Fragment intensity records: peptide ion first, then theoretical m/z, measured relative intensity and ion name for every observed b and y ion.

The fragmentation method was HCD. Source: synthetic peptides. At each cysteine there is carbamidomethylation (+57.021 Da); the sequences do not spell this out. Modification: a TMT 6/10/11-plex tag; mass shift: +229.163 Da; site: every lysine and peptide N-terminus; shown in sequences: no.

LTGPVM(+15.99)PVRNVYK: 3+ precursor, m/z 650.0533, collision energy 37
  [343.254, 100] <b1>
  [376.276, 56] <y1>
  [444.302, 44] <b2>
  [454.779, 6] <y5++>
  [501.323, 72] <b3>
  [539.339, 83] <y2>
  [552.840, 67] <y7++>
  [598.376, 6] <b4>
  [598.855, 6] <b9++>
  [638.407, 33] <y3>
  [697.445, 78] <b5>
  [724.418, 6] <y10++>
  [752.450, 56] <y4>
  [752.929, 11] <y11++>
  [803.453, 22] <y12++>
  [844.480, 28] <b6>
  [1104.673, 6] <y7>

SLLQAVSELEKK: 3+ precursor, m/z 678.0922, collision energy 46
  [317.202, 91] <b1>
  [367.270, 10] <y2++>
  [376.276, 44] <y1>
  [430.286, 100] <b2>
  [431.792, 3] <y3++>
  [488.334, 10] <y4++>
  [543.370, 77] <b3>
  [552.855, 2] <y5++>
  [596.371, 8] <y6++>
  [645.905, 4] <y7++>
  [671.429, 81] <b4>
  [681.424, 6] <y8++>
  [733.534, 17] <y2>
  [742.466, 57] <b5>
  [745.453, 3] <y9++>
  [801.995, 2] <y10++>
  [841.534, 19] <b6>
  [858.537, 2] <y11++>
  [862.576, 10] <y3>
  [928.567, 10] <b7>
  [975.660, 8] <y4>
  [1057.609, 9] <b8>
  [1104.703, 4] <y5>
  [1170.693, 5] <b9>
  [1191.735, 13] <y6>
  [1290.803, 6] <y7>
  [1299.736, 3] <b10>
  [1361.840, 5] <y8>
  [1489.899, 1] <y9>

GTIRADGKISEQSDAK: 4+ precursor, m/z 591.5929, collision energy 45
  [329.216, 17] <b4++>
  [364.734, 2] <b5++>
  [376.276, 57] <y1>
  [422.248, 65] <b6++>
  [447.313, 100] <y2>
  [501.323, 10] <b3>
  [529.647, 7] <b11+++>
  [562.340, 28] <y3>
  [572.333, 7] <b12+++>
  [601.344, 7] <b13+++>
  [639.686, 17] <b14+++>
  [649.372, 33] <y4>
  [657.424, 4] <b4>
  [729.446, 3] <b10++>
  [760.938, 10] <y10++>
  [777.430, 11] <y5>
  [793.967, 4] <b11++>
  [843.489, 13] <b6>
  [900.510, 10] <b7>
  [901.512, 5] <b13++>
  [959.026, 6] <b14++>
  [993.505, 8] <y7>
  [994.544, 5] <b15++>

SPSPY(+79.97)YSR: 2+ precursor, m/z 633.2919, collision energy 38
  [175.119, 53] <y1>
  [262.151, 13] <y2>
  [317.202, 100] <b1>
  [383.152, 7] <y5++>
  [414.255, 4] <b2>
  [425.214, 5] <y3>
  [426.668, 1] <y6++>
  [475.194, 4] <y7++>
  [501.287, 51] <b3>
  [668.244, 1] <y4>
  [765.297, 26] <y5>
  [841.369, 23] <b5>
  [852.329, 12] <y6>
  [949.382, 70] <y7>
  [1004.433, 7] <b6>

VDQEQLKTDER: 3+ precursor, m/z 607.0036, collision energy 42
  [175.119, 34] <y1>
  [304.162, 100] <y2>
  [329.239, 9] <b1>
  [419.188, 2] <y3>
  [444.266, 22] <b2>
  [520.236, 2] <y4>
  [559.822, 2] <y7++>
  [572.324, 6] <b3>
  [650.387, 2] <b7++>
  [688.373, 3] <y9++>
  [701.367, 5] <b4>
  [745.886, 2] <y10++>
  [758.425, 11] <b9++>
  [822.946, 3] <b10++>
  [829.425, 4] <b5>
  [942.509, 2] <b6>

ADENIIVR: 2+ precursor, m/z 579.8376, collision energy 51
  [175.119, 67] <y1>
  [274.187, 10] <y2>
  [301.207, 16] <b1>
  [387.271, 5] <y3>
  [416.234, 63] <b2>
  [500.355, 3] <y4>
  [545.277, 66] <b3>
  [614.398, 5] <y5>
  [659.320, 100] <b4>
  [743.441, 9] <y6>
  [772.404, 6] <b5>
  [858.468, 2] <y7>

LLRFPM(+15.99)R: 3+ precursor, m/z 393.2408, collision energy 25
  [175.119, 45] <y1>
  [210.107, 13] <y3++>
  [283.641, 9] <y4++>
  [306.723, 100] <b3++>
  [322.154, 3] <y2>
  [343.254, 33] <b1>
  [380.258, 33] <b4++>
  [418.234, 5] <y6++>
  [419.207, 42] <y3>
  [428.784, 10] <b5++>
  [502.302, 54] <b6++>
  [566.276, 17] <y4>

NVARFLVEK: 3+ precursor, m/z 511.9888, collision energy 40
  [335.714, 43] <b4++>
  [344.213, 38] <b1>
  [376.276, 74] <y1>
  [409.248, 8] <b5++>
  [443.282, 68] <b2>
  [465.790, 9] <b6++>
  [505.318, 100] <y2>
  [510.824, 3] <y6++>
  [514.319, 33] <b3>
  [515.324, 21] <b7++>
  [546.342, 7] <y7++>
  [579.845, 15] <b8++>
  [595.877, 9] <y8++>
  [604.387, 82] <y3>
  [670.420, 3] <b4>
  [717.471, 28] <y4>
  [864.539, 25] <y5>
  [930.572, 5] <b6>
  [1029.641, 3] <b7>
  [1158.683, 3] <b8>

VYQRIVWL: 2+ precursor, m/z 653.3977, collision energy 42
  [132.102, 5] <y1>
  [318.181, 20] <y2>
  [329.239, 67] <b1>
  [388.734, 100] <b4++>
  [445.276, 23] <b5++>
  [492.302, 68] <b2>
  [494.811, 26] <b6++>
  [587.850, 5] <b7++>
  [620.361, 33] <b3>
  [686.435, 8] <y5>
  [776.462, 10] <b4>
  [814.493, 9] <y6>
  [889.546, 5] <b5>
  [977.557, 34] <y7>
  [988.614, 7] <b6>

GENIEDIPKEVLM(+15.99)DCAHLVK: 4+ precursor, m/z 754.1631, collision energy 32
  [363.247, 60] <y4++>
  [376.276, 80] <y1>
  [475.344, 100] <y2>
  [478.781, 40] <y6++>
  [588.428, 60] <y3>
  [709.741, 60] <y14+++>
  [725.487, 20] <y4>
  [792.438, 20] <b10++>
  [809.408, 40] <b17+++>
  [887.431, 60] <b6>

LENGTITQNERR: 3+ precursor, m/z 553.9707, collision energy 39
  [166.114, 86] <y2++>
  [175.119, 86] <y1>
  [331.220, 14] <y2>
  [343.254, 29] <b1>
  [402.210, 14] <y6++>
  [458.752, 7] <y7++>
  [472.297, 36] <b2>
  [537.786, 7] <y9++>
  [574.306, 7] <y4>
  [586.340, 14] <b3>
  [594.808, 21] <y10++>
  [643.361, 43] <b4>
  [659.329, 21] <y11++>
  [743.397, 50] <b11++>
  [744.409, 100] <b5>
  [803.412, 14] <y6>
  [857.493, 21] <b6>
  [1329.685, 7] <b10>

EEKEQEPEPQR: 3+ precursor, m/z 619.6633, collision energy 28
  [175.119, 31] <y1>
  [359.213, 7] <b1>
  [400.230, 41] <y3>
  [423.260, 3] <b3++>
  [487.782, 17] <b4++>
  [551.811, 14] <b5++>
  [616.332, 62] <b6++>
  [626.326, 34] <y5>
  [664.859, 3] <b7++>
  [685.367, 7] <y9++>
  [729.380, 100] <b8++>
  [749.889, 7] <y10++>
  [841.935, 24] <b10++>
  [883.427, 3] <y7>

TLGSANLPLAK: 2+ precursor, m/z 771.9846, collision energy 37
  [331.218, 34] <b1>
  [376.276, 34] <y1>
  [444.302, 18] <b2>
  [447.313, 27] <y2>
  [501.323, 17] <b3>
  [588.355, 19] <b4>
  [657.450, 100] <y4>
  [659.393, 18] <b5>
  [770.534, 13] <y5>
  [773.435, 70] <b6>
  [884.577, 9] <y6>
  [886.520, 46] <b7>
  [955.614, 6] <y7>
  [983.572, 3] <b8>
  [1042.646, 4] <y8>
  [1096.656, 8] <b9>
  [1099.667, 11] <y9>
  [1167.693, 5] <b10>
  [1212.751, 7] <y10>

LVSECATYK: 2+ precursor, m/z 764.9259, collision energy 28
  [343.254, 100] <b1>
  [376.276, 65] <y1>
  [442.323, 99] <b2>
  [529.355, 27] <b3>
  [539.339, 39] <y2>
  [640.387, 42] <y3>
  [658.397, 39] <b4>
  [711.424, 21] <y4>
  [818.428, 26] <b5>
  [871.455, 48] <y5>
  [889.465, 21] <b6>
  [990.513, 23] <b7>
  [1000.497, 17] <y6>
  [1087.529, 82] <y7>
  [1153.576, 18] <b8>
  [1186.598, 71] <y8>